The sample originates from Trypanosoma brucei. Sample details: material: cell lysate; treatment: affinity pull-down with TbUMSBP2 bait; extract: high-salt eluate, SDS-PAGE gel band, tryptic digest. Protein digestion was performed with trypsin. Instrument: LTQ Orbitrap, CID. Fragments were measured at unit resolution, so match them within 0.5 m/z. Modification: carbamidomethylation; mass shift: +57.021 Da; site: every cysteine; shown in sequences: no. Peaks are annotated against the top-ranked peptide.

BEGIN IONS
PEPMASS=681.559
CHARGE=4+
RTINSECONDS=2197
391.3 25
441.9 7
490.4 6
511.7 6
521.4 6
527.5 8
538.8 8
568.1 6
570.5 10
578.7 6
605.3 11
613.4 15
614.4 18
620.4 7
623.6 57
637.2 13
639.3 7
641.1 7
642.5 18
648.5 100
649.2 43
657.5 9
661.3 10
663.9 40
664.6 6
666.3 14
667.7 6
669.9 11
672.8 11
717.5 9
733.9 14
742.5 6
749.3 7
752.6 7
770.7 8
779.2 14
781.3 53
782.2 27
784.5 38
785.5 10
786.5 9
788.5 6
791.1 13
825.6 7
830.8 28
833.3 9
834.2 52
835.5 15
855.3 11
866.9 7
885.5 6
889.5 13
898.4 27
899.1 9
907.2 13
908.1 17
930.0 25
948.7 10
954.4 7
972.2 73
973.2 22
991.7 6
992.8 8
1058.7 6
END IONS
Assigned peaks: no ion series assigned
Top hit: unidentified
Precursor neutral mass: 2722.207 Da